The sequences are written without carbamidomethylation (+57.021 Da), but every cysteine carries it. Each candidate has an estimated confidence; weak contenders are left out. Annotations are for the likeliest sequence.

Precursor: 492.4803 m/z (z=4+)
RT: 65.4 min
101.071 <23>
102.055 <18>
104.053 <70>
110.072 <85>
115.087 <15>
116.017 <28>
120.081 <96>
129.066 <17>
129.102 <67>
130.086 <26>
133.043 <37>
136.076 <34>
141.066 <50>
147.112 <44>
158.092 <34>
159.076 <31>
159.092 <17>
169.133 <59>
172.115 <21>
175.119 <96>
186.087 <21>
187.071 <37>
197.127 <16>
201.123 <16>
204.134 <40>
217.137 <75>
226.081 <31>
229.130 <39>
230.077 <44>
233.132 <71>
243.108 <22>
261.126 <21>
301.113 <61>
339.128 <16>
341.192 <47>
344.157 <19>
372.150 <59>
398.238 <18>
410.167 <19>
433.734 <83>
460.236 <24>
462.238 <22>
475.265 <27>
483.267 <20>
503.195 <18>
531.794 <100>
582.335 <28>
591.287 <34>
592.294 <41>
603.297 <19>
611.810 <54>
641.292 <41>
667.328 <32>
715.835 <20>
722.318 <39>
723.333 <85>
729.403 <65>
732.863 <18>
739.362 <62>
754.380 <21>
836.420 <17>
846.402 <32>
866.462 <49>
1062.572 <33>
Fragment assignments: 147.11 y1 +K, 204.13 y2 +G, 341.19 y3 +H, 582.34 y5 +IQ, 729.40 y6 +F, 866.46 y7 +H, 433.73 y7^2+, 483.27 y8^2+ +V, 1062.57 y9 +P, 531.79 y9^2+, 611.81 y10^2+ +C, 732.86 y12^2+ +NQ, 187.07 b2 +AD, 301.11 b3 +N, 372.15 b4 +A, 503.20 b5 +M, 129.10 y1-H2O, 130.09 y1-NH3, 603.30 y10-NH3^2+, 667.33 y11-NH3^2+, 159.08 a2, 344.16 a4, 158.09 internal NA-CO, 169.13 internal PV-CO, 186.09 internal NA, 197.13 internal PV, 230.08 internal DN, 243.11 internal NQ, 101.07 imm Q, 104.05 imm M, 110.07 imm H, 120.08 imm F, 133.04 imm C(cam)
Candidate: ADNAMNQCPVHFIQHGK
Match confidence: 0.99
Modified residues: only the fixed ones | Elemental formula: C83H127N27O25S2 | Calculated mass: 1965.8938 Da | Error: -0.9 ppm | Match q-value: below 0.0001 | Observed mass: 1965.892 Da

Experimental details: Source species: Mus musculus. The protease used was trypsin.